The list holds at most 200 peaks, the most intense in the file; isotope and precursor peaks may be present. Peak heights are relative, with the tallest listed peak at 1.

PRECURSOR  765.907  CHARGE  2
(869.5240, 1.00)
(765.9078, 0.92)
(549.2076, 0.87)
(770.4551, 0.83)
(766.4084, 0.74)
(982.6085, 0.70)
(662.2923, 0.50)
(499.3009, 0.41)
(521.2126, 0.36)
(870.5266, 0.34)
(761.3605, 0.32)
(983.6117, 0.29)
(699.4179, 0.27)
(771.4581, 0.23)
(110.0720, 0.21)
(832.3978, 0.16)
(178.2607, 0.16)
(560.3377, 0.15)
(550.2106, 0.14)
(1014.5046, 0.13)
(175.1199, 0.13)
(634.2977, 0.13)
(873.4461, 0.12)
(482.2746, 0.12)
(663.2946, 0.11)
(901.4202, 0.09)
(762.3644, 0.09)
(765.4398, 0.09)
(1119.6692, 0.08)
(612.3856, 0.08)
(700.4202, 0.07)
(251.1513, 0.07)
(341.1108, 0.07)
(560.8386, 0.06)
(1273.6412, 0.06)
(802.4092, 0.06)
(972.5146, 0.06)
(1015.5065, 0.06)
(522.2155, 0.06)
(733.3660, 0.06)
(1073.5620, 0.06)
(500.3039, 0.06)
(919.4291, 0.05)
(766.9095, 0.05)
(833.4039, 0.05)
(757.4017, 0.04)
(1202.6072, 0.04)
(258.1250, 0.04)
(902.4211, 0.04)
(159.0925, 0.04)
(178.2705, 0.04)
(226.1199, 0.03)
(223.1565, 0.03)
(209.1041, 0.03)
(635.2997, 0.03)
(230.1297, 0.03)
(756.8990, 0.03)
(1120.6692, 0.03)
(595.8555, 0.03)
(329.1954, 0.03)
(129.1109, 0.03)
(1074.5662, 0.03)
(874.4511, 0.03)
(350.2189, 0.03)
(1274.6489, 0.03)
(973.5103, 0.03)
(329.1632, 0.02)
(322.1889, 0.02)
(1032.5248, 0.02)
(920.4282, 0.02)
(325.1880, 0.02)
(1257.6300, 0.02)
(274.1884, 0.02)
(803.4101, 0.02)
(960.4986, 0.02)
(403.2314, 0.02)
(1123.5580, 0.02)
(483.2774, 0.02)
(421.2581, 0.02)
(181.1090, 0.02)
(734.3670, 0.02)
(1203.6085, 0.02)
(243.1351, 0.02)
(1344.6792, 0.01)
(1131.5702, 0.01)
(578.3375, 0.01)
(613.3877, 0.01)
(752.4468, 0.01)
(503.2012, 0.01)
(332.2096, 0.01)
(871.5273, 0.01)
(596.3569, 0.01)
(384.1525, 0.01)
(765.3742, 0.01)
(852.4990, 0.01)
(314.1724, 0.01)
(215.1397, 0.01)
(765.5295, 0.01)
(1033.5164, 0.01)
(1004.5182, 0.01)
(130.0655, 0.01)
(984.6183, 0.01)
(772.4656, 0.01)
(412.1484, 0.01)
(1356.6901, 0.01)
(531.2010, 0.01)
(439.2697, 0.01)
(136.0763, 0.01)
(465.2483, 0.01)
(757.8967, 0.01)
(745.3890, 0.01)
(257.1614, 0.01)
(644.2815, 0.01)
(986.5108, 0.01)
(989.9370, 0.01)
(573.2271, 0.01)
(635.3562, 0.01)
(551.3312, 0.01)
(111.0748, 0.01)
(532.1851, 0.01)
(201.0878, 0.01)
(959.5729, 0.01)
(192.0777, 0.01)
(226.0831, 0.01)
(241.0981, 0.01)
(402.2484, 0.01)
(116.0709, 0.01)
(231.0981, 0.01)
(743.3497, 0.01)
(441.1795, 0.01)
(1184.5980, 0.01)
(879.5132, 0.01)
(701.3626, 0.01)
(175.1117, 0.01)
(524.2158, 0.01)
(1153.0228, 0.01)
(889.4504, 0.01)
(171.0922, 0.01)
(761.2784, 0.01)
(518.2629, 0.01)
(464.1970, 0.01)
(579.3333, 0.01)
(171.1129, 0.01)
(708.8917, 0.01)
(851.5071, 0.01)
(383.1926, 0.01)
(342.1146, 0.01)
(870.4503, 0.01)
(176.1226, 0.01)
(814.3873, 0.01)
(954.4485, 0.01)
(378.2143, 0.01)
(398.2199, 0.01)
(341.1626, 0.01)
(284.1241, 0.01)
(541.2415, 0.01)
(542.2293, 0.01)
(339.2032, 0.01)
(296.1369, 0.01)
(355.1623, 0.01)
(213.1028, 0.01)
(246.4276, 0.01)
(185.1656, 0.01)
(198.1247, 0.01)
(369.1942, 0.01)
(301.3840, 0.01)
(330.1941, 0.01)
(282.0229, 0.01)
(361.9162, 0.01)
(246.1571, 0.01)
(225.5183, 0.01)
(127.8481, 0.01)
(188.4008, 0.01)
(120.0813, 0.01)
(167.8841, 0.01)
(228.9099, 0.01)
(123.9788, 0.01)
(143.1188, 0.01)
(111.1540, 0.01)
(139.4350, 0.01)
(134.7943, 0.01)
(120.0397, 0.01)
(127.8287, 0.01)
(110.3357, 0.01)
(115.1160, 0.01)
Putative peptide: (pyro)-QNDAHLVASIPQVR
Certainty: secure, 99%
Mods: cyclisation to pyroglutamate on the N-terminus
Formula: C66H107N21O21
Share of listed intensity explained: 88%
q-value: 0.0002
Protein: Universal stress UspA protein (RHE_PD00016, Q8KKU4)
Protein positions: 30-43
Taxon: Rhizobium etli
Measured neutral mass: 1529.799 Da
Residues whose order the peaks leave open: Q1-N2
Assignments: imm. H = 110.0720 | imm. H 13C = 111.0748 | int. VA-CO = 143.1188 | int. VA = 171.1129 | y1 = 175.1199 | y1 13C = 176.1226 | int. AH-CO = 181.1090 | int. PQ-CO = 198.1247 | int. AH = 209.1041 | int. HL-CO = 223.1565 | b2 = 226.0831 | int. PQ = 226.1199 | int. HL = 251.1513 | y2-NH3 = 257.1614 | y2 = 274.1884 | int. AHL = 322.1889 | int. PQV = 325.1880 | int. IPQ = 339.2032 | b3 = 341.1108 | b3 13C = 342.1146 | int. HLV = 350.2189 | a4 = 384.1525 | y3 = 402.2484 | b4 = 412.1484 | int. AHLV = 421.2581 | y4-NH3 = 482.2746 | y4-NH3 13C = 483.2774 | y4 = 499.3009 | y4 13C = 500.3039 | a5 = 521.2126 | a5 13C = 522.2155 | b5-H2O = 531.2010 | b5-NH3 = 532.1851 | b5 = 549.2076 | b5 13C = 550.2106 | y10-H2O(2+) = 551.3312 | y10(2+) = 560.3377 | y10(2+) 13C = 560.8386 | y11(2+) = 595.8555 | y11(2+) 13C = 596.3569 | y5 = 612.3856 | y5 13C = 613.3877 | a6 = 634.2977 | a6 13C = 635.2997 | b6-H2O = 644.2815 | b6 = 662.2923 | b6 13C = 663.2946 | y6 = 699.4179 | y6 13C = 700.4202 | a7 = 733.3660 | a7 13C = 734.3670 | b7-H2O = 743.3497 | y7-H2O = 752.4468 | prec-H2O(2+) = 756.8990 | prec-NH3(2+) = 757.4017 | prec-NH3(2+) 13C = 757.8967 | b7 = 761.3605 | b7 13C = 762.3644 | prec(2+) = 765.9078 | prec(2+) 13C = 766.4084 | prec(2+) 13C2 = 766.9095 | y7 = 770.4551 | y7 13C = 771.4581 | y7 13C2 = 772.4656 | b8-H2O = 814.3873 | b8 = 832.3978 | b8 13C = 833.4039 | y8-H2O = 851.5071 | y8-NH3 = 852.4990 | y8 = 869.5240 | y8 13C = 870.5266 | y8 13C2 = 871.5273 | b9-H2O = 901.4202 | b9-H2O 13C = 902.4211 | b9 = 919.4291 | b9 13C = 920.4282 | y9 = 982.6085 | y9 13C = 983.6117 | y9 13C2 = 984.6183 | a10 = 1004.5182 | b10-H2O = 1014.5046 | b10-H2O 13C = 1015.5065 | b10 = 1032.5248 | y10 = 1119.6692 | y10 13C = 1120.6692 | b12 = 1257.6300 | b13 = 1356.6901

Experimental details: Sample species: Rhizobium etli CFN 42. Recorded for this sample: strain: CFN42; material: bacteroids from root nodules; setting: symbiosis with Phaseolus vulgaris; time: 18 days post-inoculation. Proteolysis: trypsin. Note that the data were acquired on LTQ with HCD fragmentation.